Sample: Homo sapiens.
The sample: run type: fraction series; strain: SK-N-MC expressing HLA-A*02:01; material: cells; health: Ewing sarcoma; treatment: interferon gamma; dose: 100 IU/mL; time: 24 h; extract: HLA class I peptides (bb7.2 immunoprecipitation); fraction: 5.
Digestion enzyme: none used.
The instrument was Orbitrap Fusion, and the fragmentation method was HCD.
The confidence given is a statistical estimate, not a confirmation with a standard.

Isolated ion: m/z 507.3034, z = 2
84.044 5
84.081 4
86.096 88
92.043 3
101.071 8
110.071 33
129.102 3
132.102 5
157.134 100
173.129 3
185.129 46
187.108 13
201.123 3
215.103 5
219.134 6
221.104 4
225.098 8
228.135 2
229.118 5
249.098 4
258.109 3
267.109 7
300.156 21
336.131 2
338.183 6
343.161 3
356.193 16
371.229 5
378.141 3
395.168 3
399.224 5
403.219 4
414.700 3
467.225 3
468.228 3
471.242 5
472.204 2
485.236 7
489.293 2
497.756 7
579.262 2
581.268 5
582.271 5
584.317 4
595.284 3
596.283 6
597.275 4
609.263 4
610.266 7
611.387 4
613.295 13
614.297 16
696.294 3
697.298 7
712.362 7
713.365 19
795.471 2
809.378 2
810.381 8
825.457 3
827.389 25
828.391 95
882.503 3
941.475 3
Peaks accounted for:
84.044 Q-NH3 immonium
84.081 K-NH3 immonium
86.096 L/I immonium
101.071 Q immonium
132.102 y1
201.123 y2-H2O
219.134 y2
403.219 y4
611.387 b5
795.471 b7
882.503 b8
Hits: {"KLIQQPSSI": "60%", "INQLNVLSL": "5%"}
More than one sequence is compatible with the scan.
Observed mass: 1012.592 Da
Likely co-fragmented peptide: ALDVQEHSL, 2+, precursor 506.26. Ions: b2 185.129, b3 300.156, y3 356.193, b4 399.224, y4 485.236, y5 613.295, y6 712.362, y7 827.389